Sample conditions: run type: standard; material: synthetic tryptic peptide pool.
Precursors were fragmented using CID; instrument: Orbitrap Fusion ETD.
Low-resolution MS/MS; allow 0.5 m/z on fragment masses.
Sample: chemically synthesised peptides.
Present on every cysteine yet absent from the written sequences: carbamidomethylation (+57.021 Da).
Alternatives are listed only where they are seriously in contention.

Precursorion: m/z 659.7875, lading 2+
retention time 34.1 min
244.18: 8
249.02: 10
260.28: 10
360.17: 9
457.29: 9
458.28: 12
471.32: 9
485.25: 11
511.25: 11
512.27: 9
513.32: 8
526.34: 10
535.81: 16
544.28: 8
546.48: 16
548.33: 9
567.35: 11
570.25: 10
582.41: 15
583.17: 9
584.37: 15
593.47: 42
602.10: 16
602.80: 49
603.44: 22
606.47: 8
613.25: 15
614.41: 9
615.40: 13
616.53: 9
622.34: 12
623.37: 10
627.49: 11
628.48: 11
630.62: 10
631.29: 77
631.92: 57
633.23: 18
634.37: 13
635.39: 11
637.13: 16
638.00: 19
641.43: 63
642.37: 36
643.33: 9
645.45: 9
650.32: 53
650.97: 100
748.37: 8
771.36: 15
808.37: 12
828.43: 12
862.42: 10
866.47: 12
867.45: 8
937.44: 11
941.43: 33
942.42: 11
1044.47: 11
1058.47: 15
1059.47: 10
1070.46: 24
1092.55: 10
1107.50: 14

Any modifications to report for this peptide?
No modification to report.

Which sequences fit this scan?
FHPEPYGLEDD (99%)

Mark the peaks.
249.02 y2 | 360.17 y3-H2O | 511.25 b4 | 548.33 y5 | 593.47 b10^2+ | 650.97 parent-H2O^2+ | 771.36 b6 | 808.37 y7 | 828.43 b7 | 937.44 y8 | 941.43 b8 | 942.42 b8 isotope | 1070.46 b9

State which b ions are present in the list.
b4, b6, b7, b8, b9 and b10.

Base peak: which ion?
The annotation at m/z 650.97 is parent-H2O^2+, which stands for the whole peptide after loss of water.